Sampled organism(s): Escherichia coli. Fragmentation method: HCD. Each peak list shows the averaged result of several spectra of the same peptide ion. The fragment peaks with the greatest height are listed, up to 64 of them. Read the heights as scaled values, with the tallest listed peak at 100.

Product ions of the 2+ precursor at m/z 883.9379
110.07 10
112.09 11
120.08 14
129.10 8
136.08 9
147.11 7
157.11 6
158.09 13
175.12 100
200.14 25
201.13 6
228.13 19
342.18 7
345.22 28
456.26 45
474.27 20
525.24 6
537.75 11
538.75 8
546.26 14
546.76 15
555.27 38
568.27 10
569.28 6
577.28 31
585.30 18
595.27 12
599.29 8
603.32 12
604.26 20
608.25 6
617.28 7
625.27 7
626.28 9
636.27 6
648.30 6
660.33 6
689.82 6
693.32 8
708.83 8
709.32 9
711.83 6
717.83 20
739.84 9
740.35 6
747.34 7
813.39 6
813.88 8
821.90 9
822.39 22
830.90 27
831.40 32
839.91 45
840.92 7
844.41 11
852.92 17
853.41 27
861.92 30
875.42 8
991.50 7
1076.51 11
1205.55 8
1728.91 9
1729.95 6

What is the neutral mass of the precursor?
The calculation (m/z − 1.00728) × 2 returns 1765.861 Da.

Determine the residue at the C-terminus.
R, arginine.

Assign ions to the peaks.
y1 = 175.12; y3 = 345.22; y4 = 474.27; y5 = 603.32; b2 = 228.13; b3 = 342.18; b5 = 608.25; y1-H2O = 157.11; y1-NH3 = 158.09; y4-H2O = 456.26; y5-H2O = 585.30; y11-NH3++ = 648.30; a2 = 200.14; parent-NH3++ = 875.42; immonium R-NH3 = 112.09

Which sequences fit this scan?
NLNLDLQTLTEEAVR, carrying a potassium ion in place of a proton (+37.956 Da) at an undetermined site
Match probability: 99%

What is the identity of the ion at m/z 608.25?
Ion b5 is the peak at m/z 608.25: the first 5 residues (NLNLD), charge 1+.

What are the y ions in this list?
y1, y3, y4 and y5.

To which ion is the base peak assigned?
Assignment for m/z 175.12: y1, i.e. the last residue (R), charge 1+.